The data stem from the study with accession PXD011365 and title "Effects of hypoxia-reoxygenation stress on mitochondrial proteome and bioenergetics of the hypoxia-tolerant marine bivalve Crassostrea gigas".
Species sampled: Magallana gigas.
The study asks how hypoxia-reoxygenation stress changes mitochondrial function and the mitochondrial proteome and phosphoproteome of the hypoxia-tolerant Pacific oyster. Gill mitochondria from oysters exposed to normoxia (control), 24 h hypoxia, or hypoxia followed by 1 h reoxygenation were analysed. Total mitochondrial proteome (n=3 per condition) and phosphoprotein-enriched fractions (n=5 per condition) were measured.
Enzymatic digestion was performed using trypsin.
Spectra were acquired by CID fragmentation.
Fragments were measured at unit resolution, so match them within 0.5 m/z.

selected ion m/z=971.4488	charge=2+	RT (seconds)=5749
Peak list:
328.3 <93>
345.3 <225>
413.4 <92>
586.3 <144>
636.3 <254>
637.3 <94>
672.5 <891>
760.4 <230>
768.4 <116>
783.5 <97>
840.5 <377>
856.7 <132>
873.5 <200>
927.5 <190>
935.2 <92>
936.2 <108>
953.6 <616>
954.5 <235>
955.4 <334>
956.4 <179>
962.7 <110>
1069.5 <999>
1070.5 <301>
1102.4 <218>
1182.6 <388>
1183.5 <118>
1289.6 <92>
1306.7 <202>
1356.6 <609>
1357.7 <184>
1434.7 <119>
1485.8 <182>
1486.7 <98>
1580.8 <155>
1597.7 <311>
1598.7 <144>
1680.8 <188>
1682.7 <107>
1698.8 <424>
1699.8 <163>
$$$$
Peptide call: VIDEEC(+71.04)LNDGFQYTPK
How sure: good
PTMs: propionamide on C6
Monoisotopic mass: 1940.8826 Da
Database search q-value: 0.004
Precursor neutral mass: 1940.883 Da
Order taken from the database: V1-D3, P15-K16
Fragment matches:
- 328.3: b3+
- 345.3: y3+
- 586.3: b5+
- 636.3: y5+
- 637.3: y5+ isotope
- 760.4: b6+
- 783.5: y6+
- 840.5: y7+
- 856.7: y14-H2O++
- 873.5: b7+
- 955.4: y8+
- 956.4: y8+ isotope
- 962.7: precursor-H2O++
- 1069.5: y9+
- 1070.5: y9+ isotope
- 1102.4: b9+
- 1182.6: y10+
- 1183.5: y10+ isotope
- 1289.6: b11-NH3+
- 1306.7: b11+
- 1356.6: y11+
- 1357.7: y11+ isotope
- 1434.7: b12+
- 1485.8: y12+
- 1486.7: y12+ isotope
- 1580.8: b13-NH3+
- 1597.7: b13+
- 1598.7: b13+ isotope
- 1680.8: b14-H2O+
- 1698.8: b14+
- 1699.8: b14+ isotope